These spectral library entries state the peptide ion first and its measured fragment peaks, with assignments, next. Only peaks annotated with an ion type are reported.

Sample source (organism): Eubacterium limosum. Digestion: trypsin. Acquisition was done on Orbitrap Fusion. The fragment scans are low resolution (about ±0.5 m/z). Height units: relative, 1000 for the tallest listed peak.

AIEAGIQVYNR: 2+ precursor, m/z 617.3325
289.2:280 [y2]
414.3:157 [a5]
442.3:315 [b5]
452.3:503 [y3]
525.5:818 [y9²⁺]
555.4:591 [b6]
608.2:708 [p-H2O²⁺]
679.4:1000 [y5]
680.4:282 [y5 iso1]
683.4:242 [b7]
782.5:273 [b8]
792.5:666 [y6]
849.7:412 [y7]
850.5:148 [y7 iso1]
920.5:267 [y8]
945.5:478 [b9]
Estimated confidence: high

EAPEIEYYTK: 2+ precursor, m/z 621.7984
409.1:46 [b4-H2O]
411.2:46 [y3]
522.0:1000 [y8²⁺]
574.2:102 [y4]
575.2:30 [y4 iso1]
612.9:360 [p-H2O²⁺]
651.3:75 [b6-H2O]
703.3:274 [y5]
704.2:81 [y5 iso1]
816.4:44 [y6]
977.4:27 [b8-H2O]
1042.5:61 [y8]
1043.5:30 [y8 iso1]
Estimated confidence: high